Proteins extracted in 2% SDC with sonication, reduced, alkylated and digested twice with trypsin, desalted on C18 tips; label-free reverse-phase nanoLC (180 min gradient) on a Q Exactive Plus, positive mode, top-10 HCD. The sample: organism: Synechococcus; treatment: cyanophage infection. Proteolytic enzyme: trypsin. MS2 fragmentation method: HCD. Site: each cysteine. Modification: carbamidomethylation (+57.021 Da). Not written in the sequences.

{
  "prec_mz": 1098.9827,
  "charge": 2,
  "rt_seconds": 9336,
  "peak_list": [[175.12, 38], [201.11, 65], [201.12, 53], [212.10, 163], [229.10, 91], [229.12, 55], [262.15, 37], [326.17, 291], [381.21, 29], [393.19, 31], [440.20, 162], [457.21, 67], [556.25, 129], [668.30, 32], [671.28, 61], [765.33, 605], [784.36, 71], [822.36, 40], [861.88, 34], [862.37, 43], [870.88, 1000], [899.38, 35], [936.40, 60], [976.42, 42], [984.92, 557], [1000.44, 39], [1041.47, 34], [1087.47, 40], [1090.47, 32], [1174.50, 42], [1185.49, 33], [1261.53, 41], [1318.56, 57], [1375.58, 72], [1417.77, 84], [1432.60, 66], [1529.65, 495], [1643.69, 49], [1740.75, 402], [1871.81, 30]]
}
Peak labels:
| m/z | ion |
|---|---|
| 175.12 | y1 |
| 201.11 | internal PM-28 |
| 201.12 | a2 |
| 212.10 | internal PN |
| 229.10 | internal PM |
| 229.12 | b2 |
| 262.15 | y2 |
| 326.17 | b3 |
| 393.19 | y3 |
| 440.20 | internal PMPN |
| 457.21 | b4 |
| 556.25 | y4 |
| 668.30 | b6 |
| 671.28 | y5 |
| 765.33 | y15^2 |
| 784.36 | y6 |
| 822.36 | y16^2 |
| 861.88 | y17-18^2 |
| 862.37 | b9-17 |
| 870.88 | y17^2 |
| 899.38 | y7 |
| 936.40 | y18^2 |
| 976.42 | y19-17^2 |
| 984.92 | y19^2 |
| 1000.44 | y8 |
| 1041.47 | y20^2 |
| 1087.47 | y9 |
| 1090.47 | precursor-17^2 |
| 1174.50 | y10 |
| 1261.53 | y11 |
| 1318.56 | y12 |
| 1375.58 | y13 |
| 1432.60 | y14 |
| 1529.65 | y15 |
| 1643.69 | y16 |
| 1740.75 | y17 |
Best candidate: DLPMPNPGGGSSSTDIDYMSR
ID confidence: near certain
PTMs: none
Monoisotopic mass: 2195.9463 Da
Mass error: +2.1 ppm
Order not fixed by the main ion series: none